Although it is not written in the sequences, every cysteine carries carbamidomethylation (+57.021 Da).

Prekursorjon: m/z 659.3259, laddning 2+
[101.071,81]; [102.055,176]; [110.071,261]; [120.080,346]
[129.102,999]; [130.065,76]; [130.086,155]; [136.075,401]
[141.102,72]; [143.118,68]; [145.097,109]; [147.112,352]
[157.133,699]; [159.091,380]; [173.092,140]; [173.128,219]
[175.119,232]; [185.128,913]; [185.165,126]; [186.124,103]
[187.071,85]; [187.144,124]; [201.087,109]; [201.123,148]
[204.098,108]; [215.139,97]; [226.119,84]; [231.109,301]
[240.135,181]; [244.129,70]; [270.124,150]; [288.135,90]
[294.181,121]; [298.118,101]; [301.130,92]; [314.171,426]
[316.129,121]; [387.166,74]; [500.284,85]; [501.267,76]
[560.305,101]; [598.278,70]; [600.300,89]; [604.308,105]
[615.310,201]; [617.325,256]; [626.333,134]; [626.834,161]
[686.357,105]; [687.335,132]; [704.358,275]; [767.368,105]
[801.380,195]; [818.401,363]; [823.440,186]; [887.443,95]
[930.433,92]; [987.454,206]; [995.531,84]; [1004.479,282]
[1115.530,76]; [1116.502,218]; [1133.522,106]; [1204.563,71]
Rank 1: LAEWNSGKLDNA [0.99]
Theoretical neutral mass: 1316.6361 Da
Share of listed intensity explained: 48%
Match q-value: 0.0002
Specificity: one end was not made by the enzyme
Peaks accounted for:
102.06 → imm(E)
157.13 → a2
159.09 → imm(W)
173.09 → internal AE-28
185.13 → b2
186.12 → internal GK
187.07 → y2-17
201.09 → internal AE
204.10 → y2
288.14 → internal EW-28
298.12 → internal EW-18
301.13 → internal WN
314.17 → b3
316.13 → internal EW
387.17 → internal AEW
560.31 → y5
600.30 → y6-17
617.33 → y6
687.34 → y7-17
704.36 → y7
801.38 → y8-17
818.40 → y8
987.45 → y9-17
1004.48 → y9
1116.50 → y10-17
1133.52 → y10
1204.56 → y11

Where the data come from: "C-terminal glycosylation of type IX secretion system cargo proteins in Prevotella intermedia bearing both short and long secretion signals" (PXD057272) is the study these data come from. The biological material was derived from Prevotella intermedia ATCC 25611 = DSM 20706. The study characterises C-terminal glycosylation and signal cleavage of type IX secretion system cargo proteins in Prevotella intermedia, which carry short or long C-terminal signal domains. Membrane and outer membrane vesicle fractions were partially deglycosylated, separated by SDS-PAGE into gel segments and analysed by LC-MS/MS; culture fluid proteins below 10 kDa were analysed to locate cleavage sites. The sample: strain: ATCC 25611; medium: brain-heart infusion and tryptic soy broth with hemin, vitamin K and cysteine; time: 24 h growth. Proteins were cut into peptides with trypsin. For these measurements the instrument was Orbitrap Fusion Lumos.